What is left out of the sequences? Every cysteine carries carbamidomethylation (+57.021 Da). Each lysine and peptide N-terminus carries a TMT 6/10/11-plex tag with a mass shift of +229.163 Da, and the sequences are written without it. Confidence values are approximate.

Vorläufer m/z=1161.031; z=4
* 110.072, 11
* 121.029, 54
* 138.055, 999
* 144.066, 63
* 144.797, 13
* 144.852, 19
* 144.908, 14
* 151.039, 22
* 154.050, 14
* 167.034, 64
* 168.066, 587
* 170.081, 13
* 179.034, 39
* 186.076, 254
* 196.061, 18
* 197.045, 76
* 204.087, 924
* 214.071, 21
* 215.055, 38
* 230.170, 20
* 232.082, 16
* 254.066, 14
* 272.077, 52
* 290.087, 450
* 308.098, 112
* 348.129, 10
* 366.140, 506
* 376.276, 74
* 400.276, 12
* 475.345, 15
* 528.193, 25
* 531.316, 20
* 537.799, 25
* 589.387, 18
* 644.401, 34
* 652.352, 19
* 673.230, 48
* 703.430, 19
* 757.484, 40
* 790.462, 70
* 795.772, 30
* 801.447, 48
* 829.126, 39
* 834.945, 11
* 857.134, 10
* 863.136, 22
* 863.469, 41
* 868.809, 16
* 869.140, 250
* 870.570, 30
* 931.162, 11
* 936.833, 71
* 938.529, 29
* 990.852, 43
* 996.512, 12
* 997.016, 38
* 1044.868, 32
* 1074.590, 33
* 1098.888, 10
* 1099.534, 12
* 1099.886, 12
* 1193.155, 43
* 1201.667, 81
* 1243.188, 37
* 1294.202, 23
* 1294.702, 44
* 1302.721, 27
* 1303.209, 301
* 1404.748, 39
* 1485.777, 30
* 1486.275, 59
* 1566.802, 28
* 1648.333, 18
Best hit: GLMLLLN(HexNAc4Hex5NeuGc2)DTQHFSNNVK as its M+2 isotope, probable, 90%
PTMs: an N-glycan of composition HexNAc4Hex5NeuGc2 on N7 | Molecular formula: C185[13C]8H314N32[15N]2O93S | Calculated mass: 4638.0816 Da | Intensity explained: 84% | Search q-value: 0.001 | Protein: Inter alpha-trypsin inhibitor, heavy chain 4 (Itih4, A6X935) | Position in protein: 868-884 | Organism: Mus musculus | Observed mass: 4640.095 Da (M+2 peak)
Interpreted peaks:
- imm. H, 110.07
- ox HexNAc fragment, 138.06
- ox HexNAc fragment, 144.07
- ox HexNAc-2H2O, 168.07
- ox HexNAc-H2O, 186.08
- ox HexNAc, 204.09
- cleaved tag, 230.17
- ox NeuGc-H2O, 290.09
- ox NeuGc, 308.10
- ox HexHexNAc, 366.14
- y1, 376.28
- b2, 400.28
- y2, 475.35
- ox Hex2HexNAc, 528.19
- b3, 531.32
- y7^2, 537.80
- y3, 589.39
- b4, 644.40
- y9^2, 652.35
- y4, 703.43
- b5, 757.48
- y5, 790.46
- Y0^3, 801.45
- Y1^3, 869.14
- b6, 870.57
- Y2^3, 936.83
- Y3^3, 990.85
- Y4^3, 1044.87
- y7, 1074.59
- Y5^3, 1098.89
- Y0^2, 1201.67
- Y1^2, 1303.21
- Y2^2, 1404.75
- Y3^2, 1485.78
- Y3^2 isotope, 1486.28
- Y4^2, 1566.80

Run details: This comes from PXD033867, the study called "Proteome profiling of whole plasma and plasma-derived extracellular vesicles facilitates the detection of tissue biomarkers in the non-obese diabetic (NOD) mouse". The sample comes from Mus musculus. Plasma from pre-diabetic NOD mice (a type 1 diabetes model) was profiled as whole depleted plasma and as plasma-derived extracellular vesicle fractions. The aim was to test whether parallel analysis increases proteome depth and helps find tissue-enriched proteins. The sample: strain: NOD; fraction: HiRIEF fraction 02. The proteins underwent trypsin digestion. Instrument: Q Exactive HF, HCD.